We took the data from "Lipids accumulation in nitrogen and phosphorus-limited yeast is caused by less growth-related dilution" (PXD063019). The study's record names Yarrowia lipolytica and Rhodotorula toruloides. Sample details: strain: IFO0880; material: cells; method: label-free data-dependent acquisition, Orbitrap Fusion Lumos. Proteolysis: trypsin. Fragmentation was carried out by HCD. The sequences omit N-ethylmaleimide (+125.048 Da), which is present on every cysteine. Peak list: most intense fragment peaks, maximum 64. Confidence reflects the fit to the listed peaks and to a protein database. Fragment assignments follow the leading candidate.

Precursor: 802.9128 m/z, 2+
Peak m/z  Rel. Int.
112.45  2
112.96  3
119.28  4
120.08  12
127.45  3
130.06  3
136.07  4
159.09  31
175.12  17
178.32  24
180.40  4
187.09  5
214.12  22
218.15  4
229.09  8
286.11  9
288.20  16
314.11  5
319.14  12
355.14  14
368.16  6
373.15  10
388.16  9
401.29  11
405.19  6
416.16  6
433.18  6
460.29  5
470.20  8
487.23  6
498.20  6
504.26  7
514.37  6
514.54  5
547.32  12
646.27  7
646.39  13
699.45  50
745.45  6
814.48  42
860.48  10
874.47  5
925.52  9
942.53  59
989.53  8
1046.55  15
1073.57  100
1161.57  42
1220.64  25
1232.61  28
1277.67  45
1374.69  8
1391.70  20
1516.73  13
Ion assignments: 175.12 y1, 288.20 y2, 401.29 y3, 514.37 y4, 699.45 y6, 814.48 y7, 942.53 y8, 1073.57 y9, 1220.64 y10, 1277.67 y11, 1391.70 y12, 214.12 b2, 925.52 y8-NH3, 1374.69 y12-NH3, 368.16 b4-NH3, 229.09 internal-NN, 286.11 internal-NNG, 319.14 internal-NGF, 433.18 internal-NNGF, 120.08 imm. F
Sequence: VNNGFMQDGQLLLR (prob. 0.99)
Calculated monoisotopic mass: 1603.8141 Da
Precursor error: -1.9 ppm
Matched intensity: 59%